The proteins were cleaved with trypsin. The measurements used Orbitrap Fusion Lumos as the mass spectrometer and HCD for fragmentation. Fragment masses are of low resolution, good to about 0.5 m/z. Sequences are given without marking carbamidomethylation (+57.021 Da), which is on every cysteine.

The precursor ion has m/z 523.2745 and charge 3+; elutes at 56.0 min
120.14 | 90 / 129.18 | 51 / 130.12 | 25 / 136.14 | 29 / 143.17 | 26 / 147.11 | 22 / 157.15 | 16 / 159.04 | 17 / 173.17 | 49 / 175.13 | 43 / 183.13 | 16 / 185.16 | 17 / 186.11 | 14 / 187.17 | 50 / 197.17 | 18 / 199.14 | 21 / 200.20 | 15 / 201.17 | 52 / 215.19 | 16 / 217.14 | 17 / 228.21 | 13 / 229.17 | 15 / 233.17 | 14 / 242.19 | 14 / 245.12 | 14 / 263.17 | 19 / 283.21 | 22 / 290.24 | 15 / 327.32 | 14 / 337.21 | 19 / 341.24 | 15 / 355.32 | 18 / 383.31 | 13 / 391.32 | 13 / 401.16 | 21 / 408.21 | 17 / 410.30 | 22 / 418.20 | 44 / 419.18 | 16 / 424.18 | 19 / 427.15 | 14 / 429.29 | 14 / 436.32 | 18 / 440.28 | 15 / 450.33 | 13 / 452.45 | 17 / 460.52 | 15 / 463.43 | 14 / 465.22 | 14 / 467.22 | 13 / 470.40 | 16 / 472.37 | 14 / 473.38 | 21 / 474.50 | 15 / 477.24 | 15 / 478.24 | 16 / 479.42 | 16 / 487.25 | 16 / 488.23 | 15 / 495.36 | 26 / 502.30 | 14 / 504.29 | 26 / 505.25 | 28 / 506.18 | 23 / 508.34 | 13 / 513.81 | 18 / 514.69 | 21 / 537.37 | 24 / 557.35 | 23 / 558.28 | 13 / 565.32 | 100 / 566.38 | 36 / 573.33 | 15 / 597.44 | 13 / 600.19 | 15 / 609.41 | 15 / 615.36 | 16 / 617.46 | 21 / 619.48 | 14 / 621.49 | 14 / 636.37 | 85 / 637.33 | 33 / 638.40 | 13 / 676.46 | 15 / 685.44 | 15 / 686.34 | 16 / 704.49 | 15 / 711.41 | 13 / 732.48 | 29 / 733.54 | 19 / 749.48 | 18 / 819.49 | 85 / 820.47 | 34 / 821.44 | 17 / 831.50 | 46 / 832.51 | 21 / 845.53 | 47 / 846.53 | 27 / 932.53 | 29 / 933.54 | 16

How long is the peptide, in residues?
The peptide has 13 residues.

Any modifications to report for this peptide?
None to report.

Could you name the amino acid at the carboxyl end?
Arginine, symbol R.

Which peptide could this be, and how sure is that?
KLLSDFDLAFQDR, 0.99

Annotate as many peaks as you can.
imm(F) 120.14; y1-H2O 157.15; y1 175.13; b2 242.19; y2 290.24; a3 327.32; b3 355.32; y3-NH3 or b7-H2O(2+) 401.16; b7(2+) 410.30; y3 418.20; y3 M+1 419.18; b9(2+) 502.30; b5 557.35; y4 565.32; y4 M+1 566.38; y5 636.37; y5 M+1 637.33; b6 704.49; y6 749.48; b7 819.49; b7 M+1 820.47; b8 932.53; b8 M+1 933.54

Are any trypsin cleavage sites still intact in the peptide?
1 missed, following K1.

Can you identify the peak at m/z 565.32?
The identity of the m/z 565.32 peak is y4: the last 4 residues (FQDR), charge 1+.